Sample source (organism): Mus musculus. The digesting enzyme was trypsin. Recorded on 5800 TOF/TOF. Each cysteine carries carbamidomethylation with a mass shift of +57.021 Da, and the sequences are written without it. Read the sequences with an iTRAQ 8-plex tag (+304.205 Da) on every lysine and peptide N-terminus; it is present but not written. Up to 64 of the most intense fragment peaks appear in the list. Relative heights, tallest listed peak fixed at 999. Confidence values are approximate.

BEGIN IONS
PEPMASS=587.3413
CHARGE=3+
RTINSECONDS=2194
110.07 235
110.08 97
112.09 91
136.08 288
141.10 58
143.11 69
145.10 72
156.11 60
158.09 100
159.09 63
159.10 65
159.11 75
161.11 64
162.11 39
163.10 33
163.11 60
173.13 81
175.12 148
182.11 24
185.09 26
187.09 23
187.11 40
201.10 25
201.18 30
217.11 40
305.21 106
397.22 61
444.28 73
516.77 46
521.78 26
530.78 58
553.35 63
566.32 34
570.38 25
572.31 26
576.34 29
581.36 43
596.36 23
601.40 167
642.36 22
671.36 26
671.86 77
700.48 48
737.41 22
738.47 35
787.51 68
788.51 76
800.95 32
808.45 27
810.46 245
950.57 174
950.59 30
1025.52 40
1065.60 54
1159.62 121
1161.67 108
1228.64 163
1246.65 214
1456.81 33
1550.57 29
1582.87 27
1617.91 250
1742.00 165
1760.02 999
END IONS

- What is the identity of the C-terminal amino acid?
  Residue: arginine (R).

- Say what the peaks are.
  175.12 is y1 | 601.40 is y5 | 700.48 is y6 | 787.51 is y7 | 950.57 is y8 | 1065.60 is y9 | 810.46 is b4 | 530.78 is b6++ | 1159.62 is b7 | 1246.65 is b8 | 158.09 is y1-NH3 | 397.22 is b4-NH3++ | 521.78 is b6-H2O++ | 1228.64 is b8-H2O | 671.36 is b9-H2O++ | 671.86 is b9-NH3++ | 570.38 is a2 | 1760.02 is parent | 110.07 is imm. H | 112.09 is imm. R-NH3 | 136.08 is imm. Y | 305.21 is whole tag

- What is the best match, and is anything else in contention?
  RHPDYSVSLLLR, very high

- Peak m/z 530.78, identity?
  m/z 530.78, ion b6++, the first 6 residues (RHPDYS), charge 2+.

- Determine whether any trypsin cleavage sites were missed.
  Cleavage did not occur after R1; the total is 1.